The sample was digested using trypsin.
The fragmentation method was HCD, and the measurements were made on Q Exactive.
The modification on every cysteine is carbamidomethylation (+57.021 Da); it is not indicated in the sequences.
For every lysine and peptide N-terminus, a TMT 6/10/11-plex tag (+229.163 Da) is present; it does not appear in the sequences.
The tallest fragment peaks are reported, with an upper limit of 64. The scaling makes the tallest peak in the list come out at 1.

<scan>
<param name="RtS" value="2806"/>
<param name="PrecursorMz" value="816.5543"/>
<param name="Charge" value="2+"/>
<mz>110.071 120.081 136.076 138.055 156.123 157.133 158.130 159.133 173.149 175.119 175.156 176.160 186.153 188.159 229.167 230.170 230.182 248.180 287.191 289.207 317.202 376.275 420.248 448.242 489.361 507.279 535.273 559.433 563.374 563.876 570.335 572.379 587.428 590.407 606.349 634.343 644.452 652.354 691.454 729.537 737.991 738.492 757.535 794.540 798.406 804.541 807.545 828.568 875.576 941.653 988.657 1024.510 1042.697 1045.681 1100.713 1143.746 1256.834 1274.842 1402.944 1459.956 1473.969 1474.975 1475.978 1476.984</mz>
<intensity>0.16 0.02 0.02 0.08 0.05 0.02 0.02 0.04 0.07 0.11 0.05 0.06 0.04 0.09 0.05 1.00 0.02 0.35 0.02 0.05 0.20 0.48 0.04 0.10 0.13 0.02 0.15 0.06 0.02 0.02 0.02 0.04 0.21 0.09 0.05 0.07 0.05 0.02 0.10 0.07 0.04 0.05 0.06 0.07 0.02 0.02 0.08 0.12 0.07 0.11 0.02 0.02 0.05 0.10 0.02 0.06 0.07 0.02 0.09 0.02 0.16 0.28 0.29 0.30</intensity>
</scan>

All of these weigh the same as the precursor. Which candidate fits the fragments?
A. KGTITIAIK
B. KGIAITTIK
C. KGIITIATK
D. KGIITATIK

Candidate B. The number of matched b and y ions is 9 for A, 17 for B, 8 for C and 13 for D.

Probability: 0.99
Identified fragments: 230.170 = whole tag, 376.275 = y1, 587.428 = b1, 489.361 = y2, 828.568 = b4, 941.653 = b5, 691.454 = y4, 1045.681 = y8, 590.407 = y3, 807.545 = precursor-18(2+), 1256.834 = b8, 875.576 = y6, 729.537 = a3, 1143.746 = b7, 757.535 = b3, 559.433 = a1, 1042.697 = b6, 644.452 = b2, 572.379 = b7(2+), 988.657 = y7, 804.541 = y5, 563.876 = b7-18(2+) iso1, 563.374 = b7-18(2+)